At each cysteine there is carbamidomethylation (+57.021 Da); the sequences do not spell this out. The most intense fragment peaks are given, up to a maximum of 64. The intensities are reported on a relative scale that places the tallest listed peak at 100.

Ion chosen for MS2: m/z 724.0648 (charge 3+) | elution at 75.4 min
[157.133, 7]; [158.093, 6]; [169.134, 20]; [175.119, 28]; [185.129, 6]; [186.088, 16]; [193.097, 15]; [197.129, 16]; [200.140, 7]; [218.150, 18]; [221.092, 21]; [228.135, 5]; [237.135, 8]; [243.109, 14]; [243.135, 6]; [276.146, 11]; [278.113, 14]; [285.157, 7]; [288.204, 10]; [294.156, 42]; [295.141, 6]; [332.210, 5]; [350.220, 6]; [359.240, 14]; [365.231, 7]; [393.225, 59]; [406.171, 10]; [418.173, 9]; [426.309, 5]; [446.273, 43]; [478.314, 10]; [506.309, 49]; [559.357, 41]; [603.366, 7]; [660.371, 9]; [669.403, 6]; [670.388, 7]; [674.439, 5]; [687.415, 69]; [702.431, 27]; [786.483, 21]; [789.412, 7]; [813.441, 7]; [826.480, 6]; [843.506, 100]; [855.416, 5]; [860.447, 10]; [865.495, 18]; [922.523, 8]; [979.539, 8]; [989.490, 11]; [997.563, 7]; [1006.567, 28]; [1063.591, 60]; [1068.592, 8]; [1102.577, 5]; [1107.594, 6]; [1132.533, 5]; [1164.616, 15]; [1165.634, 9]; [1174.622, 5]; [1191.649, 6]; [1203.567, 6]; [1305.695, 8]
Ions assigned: y1 = 175.119; y2 = 288.204; y3 = 359.240; y4 = 446.273; y5 = 559.357; y6 = 687.415; y7 = 786.483; y8 = 843.506; y9 = 1006.567; y10 = 1063.591; y11 = 1191.649; y13 = 1305.695; b3 = 294.156; b4 = 393.225; b5 = 506.309; b6 = 603.366; b7 = 702.431; b8 = 865.495; b9 = 922.523; b10 = 979.539; b11 = 1107.594; b12 = 1164.616; y1-NH3 = 158.093; y6-H2O = 669.403; y6-NH3 = 670.388; y8-NH3 = 826.480; y11-NH3 = 1174.622; b3-H2O = 276.146; a4 = 365.231; a5 = 478.314; a7 = 674.439; int(AL-CO) = 157.133; int(PV-CO) = 169.134; int(AL) = 185.129; int(GQ) = 186.088; int(YG-CO) = 193.097; int(PV) = 197.129; int(VQ-CO) = 200.140; int(YG) = 221.092; int(VQ) = 228.135; int(VH) = 237.135; int(GGQ) = 243.109; int(YGG) = 278.113; int(GVQ) = 285.157; int(HVL) = 350.220; int(YGGQ) = 406.171
Peptide matches:
- GVHVLPVYGGQGYGVQLSALR (secure, 99%)
Molecular formula: C99H156N28O27; Monoisotopic mass: 2169.1695 Da; Precursor mass error: +1.4 ppm; Matched intensity: 87%; Bonds covered: 18 of 20; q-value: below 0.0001; Observed mass: 2169.173 Da; Order taken from the database: G1-H3

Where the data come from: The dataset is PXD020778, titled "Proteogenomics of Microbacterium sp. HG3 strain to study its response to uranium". The origin of the sample is Microbacterium sp. Conditions of this sample: strain: HG3. For digestion, trypsin was used. Instrument | Q Exactive HF.